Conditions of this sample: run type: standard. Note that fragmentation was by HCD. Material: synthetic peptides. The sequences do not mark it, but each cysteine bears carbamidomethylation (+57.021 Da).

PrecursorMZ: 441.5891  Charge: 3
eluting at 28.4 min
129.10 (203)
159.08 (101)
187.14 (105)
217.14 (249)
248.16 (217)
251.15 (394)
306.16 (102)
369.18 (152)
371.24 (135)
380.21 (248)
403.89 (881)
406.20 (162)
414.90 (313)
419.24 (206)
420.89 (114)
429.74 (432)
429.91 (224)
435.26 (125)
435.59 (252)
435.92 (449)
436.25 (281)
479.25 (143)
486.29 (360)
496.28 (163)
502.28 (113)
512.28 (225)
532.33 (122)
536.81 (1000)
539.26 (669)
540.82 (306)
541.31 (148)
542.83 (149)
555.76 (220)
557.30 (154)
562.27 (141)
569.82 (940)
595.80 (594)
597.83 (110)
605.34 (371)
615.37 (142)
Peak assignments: 129.10 = y1-18; 251.15 = b2; 403.89 = y10(3+); 435.59 = precursor-18(3+); 435.92 = precursor-17(3+); 479.25 = b4; 536.81 = y9(2+); 605.34 = y10(2+)
Best match: LHDILNNLRSK
Confidence: 90%
Modifications: none | Formula: C57H99N19O17 | Theoretical neutral mass: 1321.7466 Da | Intensity explained: 32% | Residues the ladder does not order: D3-I4, L5-K11